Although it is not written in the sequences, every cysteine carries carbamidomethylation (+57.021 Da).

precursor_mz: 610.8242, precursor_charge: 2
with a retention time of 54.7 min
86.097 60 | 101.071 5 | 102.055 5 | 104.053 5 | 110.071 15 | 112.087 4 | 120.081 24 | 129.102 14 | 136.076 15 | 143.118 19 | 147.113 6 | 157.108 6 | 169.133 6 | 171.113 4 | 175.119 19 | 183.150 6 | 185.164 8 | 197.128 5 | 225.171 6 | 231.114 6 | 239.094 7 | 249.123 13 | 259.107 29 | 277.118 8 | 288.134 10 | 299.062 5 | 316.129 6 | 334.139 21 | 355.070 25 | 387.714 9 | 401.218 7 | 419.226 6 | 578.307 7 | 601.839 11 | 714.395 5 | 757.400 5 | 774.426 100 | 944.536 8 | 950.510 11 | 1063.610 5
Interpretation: EFGIPVQFQR
Estimated probability: 99%
Also possible: none found
PTMs: none
Precursor mass error: -0.9 ppm
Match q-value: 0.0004
Neutral mass: 1219.634 Da
Order taken from the database: E1-F2, P5-V6, Q7-Q9
Peaks accounted for:
86.097 → L/I immonium
101.071 → Q immonium
102.055 → a1
112.087 → R-NH3 immonium
120.081 → F immonium
143.118 → int(GI-CO)
157.108 → y1-H2O
169.133 → int(PV-CO)
171.113 → int(GI)
175.119 → y1
197.128 → int(PV)
249.123 → a2
259.107 → b2-H2O
277.118 → b2
316.129 → b3-H2O
334.139 → b3
387.714 → y6++
578.307 → y4
757.400 → y6-NH3
774.426 → y6
944.536 → y8

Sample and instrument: Enzyme: trypsin. Instrument: Q Exactive HF.